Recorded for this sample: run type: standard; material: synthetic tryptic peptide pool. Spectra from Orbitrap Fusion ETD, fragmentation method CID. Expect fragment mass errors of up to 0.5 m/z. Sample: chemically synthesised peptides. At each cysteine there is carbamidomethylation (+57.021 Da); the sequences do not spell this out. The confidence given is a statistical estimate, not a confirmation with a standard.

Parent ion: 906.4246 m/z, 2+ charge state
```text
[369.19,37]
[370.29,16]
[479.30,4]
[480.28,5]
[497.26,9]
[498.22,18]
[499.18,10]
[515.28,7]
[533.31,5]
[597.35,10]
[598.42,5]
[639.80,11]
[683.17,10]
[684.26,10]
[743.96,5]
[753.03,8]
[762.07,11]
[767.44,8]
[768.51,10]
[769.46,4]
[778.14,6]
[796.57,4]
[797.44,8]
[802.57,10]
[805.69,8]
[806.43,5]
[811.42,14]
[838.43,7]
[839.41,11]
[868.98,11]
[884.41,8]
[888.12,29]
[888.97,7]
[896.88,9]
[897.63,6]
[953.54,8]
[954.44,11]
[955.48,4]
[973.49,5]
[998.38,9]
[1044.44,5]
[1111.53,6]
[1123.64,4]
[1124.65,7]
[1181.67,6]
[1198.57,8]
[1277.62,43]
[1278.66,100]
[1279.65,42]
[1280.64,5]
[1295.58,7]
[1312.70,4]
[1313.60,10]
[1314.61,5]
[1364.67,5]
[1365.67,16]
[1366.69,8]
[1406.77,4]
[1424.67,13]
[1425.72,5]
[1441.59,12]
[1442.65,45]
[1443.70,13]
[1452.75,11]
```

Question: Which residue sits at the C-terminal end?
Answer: G = glycine.

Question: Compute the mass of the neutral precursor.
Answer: The neutral mass is 1810.835 Da, from (m/z − 1.00728) × 2.

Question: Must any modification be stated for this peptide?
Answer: No, nothing to report.

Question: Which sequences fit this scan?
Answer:
- EQLDQSLNSLHQEVDG (near certain)

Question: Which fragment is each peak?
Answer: 884.41 -> y_8, 998.38 -> y_9 +N, 1198.57 -> y_11 +SL, 1441.59 -> y_13 +DQ, 778.14 -> y_14^2+ +L, 762.07 -> b_13^2+, 811.42 -> b_14^2+ +V, 868.98 -> b_15^2+ +D, 1181.67 -> y_11-NH3, 1424.67 -> y_13-NH3, 597.35 -> b_5-NH3, 683.17 -> b_6-H2O, 796.57 -> b_7-H2O, 1365.67 -> a_12, 797.44 -> y_7 or b_7-NH3, 598.42 -> b_5-NH3 iso1, 1425.72 -> y_13-NH3 iso1

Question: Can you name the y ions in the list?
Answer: y8, y9, y11, y13 and y14.

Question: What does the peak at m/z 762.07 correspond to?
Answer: mz=762.07; ion=b_13^2+; description=the first 13 residues (EQLDQSLNSLHQE), charge 2+

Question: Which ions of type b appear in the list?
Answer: b13, b14 and b15.